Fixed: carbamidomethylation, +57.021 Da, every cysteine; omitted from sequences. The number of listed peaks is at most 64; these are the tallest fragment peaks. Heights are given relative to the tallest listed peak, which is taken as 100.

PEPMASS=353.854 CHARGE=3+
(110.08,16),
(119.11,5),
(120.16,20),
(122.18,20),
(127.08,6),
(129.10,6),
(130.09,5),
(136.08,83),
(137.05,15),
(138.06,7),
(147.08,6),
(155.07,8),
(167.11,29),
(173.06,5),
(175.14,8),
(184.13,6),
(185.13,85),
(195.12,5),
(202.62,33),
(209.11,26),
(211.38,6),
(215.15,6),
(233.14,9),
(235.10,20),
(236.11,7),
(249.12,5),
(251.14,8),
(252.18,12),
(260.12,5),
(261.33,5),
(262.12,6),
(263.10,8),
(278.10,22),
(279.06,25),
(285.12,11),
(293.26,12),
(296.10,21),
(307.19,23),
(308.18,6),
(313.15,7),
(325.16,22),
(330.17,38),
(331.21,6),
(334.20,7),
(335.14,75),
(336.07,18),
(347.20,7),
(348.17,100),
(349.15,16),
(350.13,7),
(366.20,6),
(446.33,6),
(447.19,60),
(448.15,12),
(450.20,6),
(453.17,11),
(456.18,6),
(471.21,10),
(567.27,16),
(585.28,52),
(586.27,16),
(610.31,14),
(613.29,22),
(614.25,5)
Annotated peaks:
185.13 y1 +R[+10.0083]
348.17 y2 +Y
447.19 y3 +V
610.31 y4 +Y
296.10 b2 +ER[+10.0083]
450.20 b4 +GP
613.29 b5 +Y
307.19 b5(2+)
167.11 y1-18
330.17 y2-18
278.10 b2-18
335.14 b3-18
325.16 a3
136.08 Imm-Y
448.15 y3 iso1
614.25 b5 iso1
Peptide call: ER[+10.0083]GPYVYR[+10.0083]
Posterior probability: 0.99
Other candidates: none close
PTMs: a heavy SILAC label on R2 and a heavy SILAC label on R8 | Formula: C35[13C]12H70N6[15N]8O13 | Calculated monoisotopic mass: 1058.5412 Da | Intensity explained: 53% | Bond coverage: 5 of 7 | From protein: Scavenger receptor class B member 1 (SCARB1, Q8WTV0) | Residues: 88-95 | Order not fixed by the main ion series: E1-R2, G3-P4

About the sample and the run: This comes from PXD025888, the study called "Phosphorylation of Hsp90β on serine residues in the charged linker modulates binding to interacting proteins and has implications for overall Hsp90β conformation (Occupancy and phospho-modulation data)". Organism: Homo sapiens. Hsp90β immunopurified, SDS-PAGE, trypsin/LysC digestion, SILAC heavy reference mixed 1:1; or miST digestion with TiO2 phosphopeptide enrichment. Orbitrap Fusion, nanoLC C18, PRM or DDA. Mass spectrometer used: Orbitrap Fusion. Expect fragment mass errors of up to 0.5 m/z.